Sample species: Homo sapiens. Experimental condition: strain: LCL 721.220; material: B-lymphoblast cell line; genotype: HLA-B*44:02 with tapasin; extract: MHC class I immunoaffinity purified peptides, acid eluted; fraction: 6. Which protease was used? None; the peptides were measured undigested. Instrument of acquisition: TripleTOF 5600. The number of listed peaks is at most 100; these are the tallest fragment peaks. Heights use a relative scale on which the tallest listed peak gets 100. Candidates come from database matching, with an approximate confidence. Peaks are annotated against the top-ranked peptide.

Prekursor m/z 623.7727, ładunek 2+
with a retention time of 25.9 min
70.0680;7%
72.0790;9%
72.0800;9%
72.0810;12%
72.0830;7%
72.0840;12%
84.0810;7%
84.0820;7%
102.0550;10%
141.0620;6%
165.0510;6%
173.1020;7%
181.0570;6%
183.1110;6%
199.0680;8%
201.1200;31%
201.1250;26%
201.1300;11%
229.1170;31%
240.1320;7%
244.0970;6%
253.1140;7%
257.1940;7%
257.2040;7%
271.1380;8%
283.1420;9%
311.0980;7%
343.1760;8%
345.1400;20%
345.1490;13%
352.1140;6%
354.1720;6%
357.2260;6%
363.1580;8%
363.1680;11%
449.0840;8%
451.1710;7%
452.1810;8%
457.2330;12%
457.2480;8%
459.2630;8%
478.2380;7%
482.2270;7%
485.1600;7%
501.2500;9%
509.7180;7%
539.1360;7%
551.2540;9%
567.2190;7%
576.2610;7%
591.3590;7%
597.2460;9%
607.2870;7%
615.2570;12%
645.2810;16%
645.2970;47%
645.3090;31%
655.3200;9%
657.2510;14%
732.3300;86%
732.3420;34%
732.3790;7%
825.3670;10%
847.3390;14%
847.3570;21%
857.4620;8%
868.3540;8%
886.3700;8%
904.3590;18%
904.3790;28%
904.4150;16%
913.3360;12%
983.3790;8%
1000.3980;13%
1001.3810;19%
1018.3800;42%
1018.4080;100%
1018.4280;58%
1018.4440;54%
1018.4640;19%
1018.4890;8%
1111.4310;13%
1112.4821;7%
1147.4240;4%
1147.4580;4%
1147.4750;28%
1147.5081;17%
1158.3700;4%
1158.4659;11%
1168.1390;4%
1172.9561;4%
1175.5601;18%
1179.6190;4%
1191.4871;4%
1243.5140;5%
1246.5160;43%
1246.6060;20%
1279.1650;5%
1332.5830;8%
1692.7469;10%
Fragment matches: 345.14 = y(2), 501.25 = y(3), 645.30 = y(5), 732.33 = y(6), 847.36 = y(7), 904.38 = y(8), 1018.43 = y(9), 509.72 = y(9)(2+), 1147.46 = y(10), 229.12 = b(2), 886.37 = y(8)-18, 1000.40 = y(9)-18, 1001.38 = y(9)-17, 201.13 = a(2), 615.26 = parent-17(2+), 72.08 = imm V, 102.06 = imm E
First choice: VENGDSGSRYY 99%
Calculated mass: 1245.5262 Da; Error: +3.7 ppm; Matched intensity: 29%; Cleavages seen: 8 of 10; Protein: Protein salvador homolog 1 (SAV1, Q9H4B6); Position in protein: 124-134; Species: Homo sapiens